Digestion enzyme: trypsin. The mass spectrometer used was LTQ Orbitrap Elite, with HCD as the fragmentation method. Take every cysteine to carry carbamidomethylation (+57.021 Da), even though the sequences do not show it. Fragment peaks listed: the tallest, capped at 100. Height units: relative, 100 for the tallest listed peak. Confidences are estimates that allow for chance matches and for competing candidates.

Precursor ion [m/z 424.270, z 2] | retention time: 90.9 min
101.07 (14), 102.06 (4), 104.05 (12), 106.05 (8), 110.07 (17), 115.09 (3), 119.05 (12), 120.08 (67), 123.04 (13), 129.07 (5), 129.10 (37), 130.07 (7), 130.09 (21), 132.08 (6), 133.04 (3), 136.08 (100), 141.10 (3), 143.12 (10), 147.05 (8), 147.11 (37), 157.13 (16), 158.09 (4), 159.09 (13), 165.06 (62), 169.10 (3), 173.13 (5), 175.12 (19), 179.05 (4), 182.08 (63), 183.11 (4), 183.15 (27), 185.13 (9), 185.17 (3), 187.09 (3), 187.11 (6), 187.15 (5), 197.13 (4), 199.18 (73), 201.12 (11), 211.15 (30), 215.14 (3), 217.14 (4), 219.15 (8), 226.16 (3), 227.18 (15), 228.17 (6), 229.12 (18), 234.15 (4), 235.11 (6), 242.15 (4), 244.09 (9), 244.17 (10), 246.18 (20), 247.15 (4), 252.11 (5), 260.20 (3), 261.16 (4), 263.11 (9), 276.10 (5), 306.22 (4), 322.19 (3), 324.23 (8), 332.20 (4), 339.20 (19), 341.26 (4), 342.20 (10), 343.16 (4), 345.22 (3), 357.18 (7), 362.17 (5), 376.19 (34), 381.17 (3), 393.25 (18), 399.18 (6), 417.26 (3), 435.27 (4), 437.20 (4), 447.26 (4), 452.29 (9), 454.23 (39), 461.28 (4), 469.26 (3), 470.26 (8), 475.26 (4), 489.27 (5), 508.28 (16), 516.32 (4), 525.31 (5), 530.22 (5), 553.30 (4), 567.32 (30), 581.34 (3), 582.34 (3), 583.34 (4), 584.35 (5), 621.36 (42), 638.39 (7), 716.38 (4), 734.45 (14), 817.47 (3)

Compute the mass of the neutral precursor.
Applying (m/z − 1.00728) × 2 yields 846.525 Da.

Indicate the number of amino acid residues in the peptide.
It has 7 residues.

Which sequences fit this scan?
IIIDFVK
Match probability: 99%
Other possibilities: none found

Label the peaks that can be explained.
120.08 [imm(F)], 129.10 [y1-H2O], 130.09 [y1-NH3], 147.11 [y1], 199.18 [a2], 227.18 [b2], 228.17 [y2-H2O], 246.18 [y2], 342.20 [internal IID], 362.17 [internal DFV], 376.19 [internal IDF], 393.25 [y3], 475.26 [internal IDFV], 489.27 [internal IIDF], 508.28 [y4], 584.35 [b5-H2O], 621.36 [y5], 734.45 [y6]

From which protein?
Mannosyl-oligosaccharide glucosidase (CWH41, A0A1D8PMH9), residues 129 to 135.

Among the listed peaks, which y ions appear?
y1, y2, y3, y4, y5 and y6.

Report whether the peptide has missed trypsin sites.
Missed sites: 0.

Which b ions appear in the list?
b2.